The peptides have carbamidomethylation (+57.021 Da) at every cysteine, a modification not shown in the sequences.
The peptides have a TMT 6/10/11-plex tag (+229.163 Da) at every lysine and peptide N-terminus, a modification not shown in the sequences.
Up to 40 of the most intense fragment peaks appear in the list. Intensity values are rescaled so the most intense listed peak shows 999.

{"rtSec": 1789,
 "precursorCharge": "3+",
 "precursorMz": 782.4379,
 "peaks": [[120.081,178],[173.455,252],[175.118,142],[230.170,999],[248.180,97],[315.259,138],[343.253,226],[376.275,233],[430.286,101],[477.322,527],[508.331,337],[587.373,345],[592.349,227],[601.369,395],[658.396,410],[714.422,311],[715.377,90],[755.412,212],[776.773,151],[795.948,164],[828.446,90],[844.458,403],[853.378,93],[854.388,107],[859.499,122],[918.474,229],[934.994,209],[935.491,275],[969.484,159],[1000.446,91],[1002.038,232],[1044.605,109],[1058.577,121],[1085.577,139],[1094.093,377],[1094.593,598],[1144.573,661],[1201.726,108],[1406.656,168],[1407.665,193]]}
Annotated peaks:
mz,ion
230.17,cleaved tag
1144.57,y7+
477.32,y2+
658.40,b4+
844.46,y9++
601.37,b6++
508.33,b5++
714.42,b8++
935.49,b11++ isotope
376.28,y1+
918.47,y5+
592.35,y3+
343.25,b1+
755.41,y4+
934.99,b11++
795.95,b9++
315.26,a1+
1201.73,b6+
430.29,b2+
Call: ISLDKWPEYYDTK, 99%
Modifications: only the fixed ones; Elemental formula: C102[13C]12H172N19[15N]3O30; Calculated mass: 2344.2923 Da; Mass error: -0.2 ppm; Explained intensity: 62%

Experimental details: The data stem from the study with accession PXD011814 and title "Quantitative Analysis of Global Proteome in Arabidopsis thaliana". Biological source: Arabidopsis thaliana. Sample conditions: material: seedling. The digestion used trypsin. Fragment spectra were generated by HCD and measured on Q Exactive.